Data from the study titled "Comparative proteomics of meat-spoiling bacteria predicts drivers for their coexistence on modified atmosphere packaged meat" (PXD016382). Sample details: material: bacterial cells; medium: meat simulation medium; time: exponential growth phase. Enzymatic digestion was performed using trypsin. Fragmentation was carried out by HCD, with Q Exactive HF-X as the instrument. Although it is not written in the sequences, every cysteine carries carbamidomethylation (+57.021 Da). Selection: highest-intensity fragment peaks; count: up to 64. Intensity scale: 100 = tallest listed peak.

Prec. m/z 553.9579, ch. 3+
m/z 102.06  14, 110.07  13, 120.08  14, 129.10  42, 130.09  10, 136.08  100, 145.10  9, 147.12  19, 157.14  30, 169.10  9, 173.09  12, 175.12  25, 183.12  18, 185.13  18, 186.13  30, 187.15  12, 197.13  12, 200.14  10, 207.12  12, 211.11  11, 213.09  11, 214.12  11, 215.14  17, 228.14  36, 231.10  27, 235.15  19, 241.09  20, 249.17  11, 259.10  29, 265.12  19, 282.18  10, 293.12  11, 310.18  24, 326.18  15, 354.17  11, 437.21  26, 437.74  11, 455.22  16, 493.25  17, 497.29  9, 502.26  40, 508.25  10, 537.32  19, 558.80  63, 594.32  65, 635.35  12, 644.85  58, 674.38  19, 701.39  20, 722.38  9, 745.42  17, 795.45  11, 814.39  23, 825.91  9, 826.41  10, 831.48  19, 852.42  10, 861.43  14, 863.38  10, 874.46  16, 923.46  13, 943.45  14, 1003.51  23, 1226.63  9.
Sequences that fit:
1. EELTAIEEAHAYKR (secure)
Elemental formula: C72H114N20O25
Precursor mass error: +15.3 ppm
Bonds covered: 10 of 13
From protein: DNA-binding protein Spo0J-like (noc, A0A1D2JYU8)
Precursor neutral mass: 1658.852 Da
Assigned peaks: 102.06 a_1 | 110.07 Imm-H | 136.08 Imm-Y | 145.10 internal TA-CO | 157.14 internal AI-CO | 173.09 internal TA | 175.12 y_1 | 185.13 internal AI | 187.15 internal LT-CO | 197.13 internal LT-H2O | 215.14 internal LT | 231.10 a_2 | 241.09 b_2-H2O | 259.10 b_2 | 354.17 b_3-H2O | 437.74 y_7++ | 455.22 b_4-H2O | 493.25 y_8-H2O++ | 502.26 y_8++ | 537.32 y_4 | 558.80 y_9++ | 594.32 y_10++ | 644.85 y_11++ | 674.38 y_5 | 701.39 y_12++ | 745.42 y_6 | 874.46 y_7 | 1003.51 y_8